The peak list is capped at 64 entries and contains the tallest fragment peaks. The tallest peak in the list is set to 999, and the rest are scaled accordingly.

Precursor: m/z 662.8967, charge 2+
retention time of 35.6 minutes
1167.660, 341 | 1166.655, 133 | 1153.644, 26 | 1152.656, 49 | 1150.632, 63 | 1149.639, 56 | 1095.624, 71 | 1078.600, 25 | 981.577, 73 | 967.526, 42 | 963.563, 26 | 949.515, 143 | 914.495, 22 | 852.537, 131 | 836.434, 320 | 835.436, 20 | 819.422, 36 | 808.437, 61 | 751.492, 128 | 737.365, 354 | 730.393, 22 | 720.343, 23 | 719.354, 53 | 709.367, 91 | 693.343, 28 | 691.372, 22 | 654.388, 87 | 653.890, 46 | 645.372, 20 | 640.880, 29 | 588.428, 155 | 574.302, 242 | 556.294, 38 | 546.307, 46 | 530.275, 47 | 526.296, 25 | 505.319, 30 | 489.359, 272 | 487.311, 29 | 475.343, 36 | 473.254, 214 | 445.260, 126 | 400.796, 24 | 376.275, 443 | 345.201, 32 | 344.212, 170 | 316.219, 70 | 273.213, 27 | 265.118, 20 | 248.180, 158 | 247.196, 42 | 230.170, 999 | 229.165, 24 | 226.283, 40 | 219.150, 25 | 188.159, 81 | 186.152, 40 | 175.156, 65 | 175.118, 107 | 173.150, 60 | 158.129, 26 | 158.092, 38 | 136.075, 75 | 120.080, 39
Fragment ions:
376.275  y1+
489.359  y2+
588.428  y3+
751.492  y4+
852.537  y5+
981.577  y6+
344.212  b1+
473.254  b2+
574.302  b3+
737.365  b4+
836.434  b5+
949.515  b6+
963.563  y6-H2O+
556.294  b3-H2O+
719.354  b4-H2O+
720.343  b4-NH3+
316.219  a1+
445.260  a2+
546.307  a3+
709.367  a4+
808.437  a5+
653.890  parent-H2O++
654.388  parent-NH3++
265.118  internal-TY
136.075  imm. Y
230.170  whole tag
Likeliest peptide: [TMT6plex]-NETYVLK[TMT6plex] (confidence 0.99)
Modifications: a TMT 6/10/11-plex tag on the N-terminus and a TMT 6/10/11-plex tag on K7
Precursor mass error: -1.2 ppm
Bond coverage: 6 of 6
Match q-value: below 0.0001
Source protein: Telomere-associated protein RIF1 (RIF1, Q5UIP0)
Neutral mass: 1323.779 Da

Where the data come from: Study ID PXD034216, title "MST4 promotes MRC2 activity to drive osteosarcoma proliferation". The sample was taken from Homo sapiens. The sample: strain: SaOS-2; material: osteosarcoma cells; tmt mix: MST4 overexpression and empty vector control, three replicates each. The sample was digested using trypsin. These are HCD spectra acquired on Orbitrap Fusion.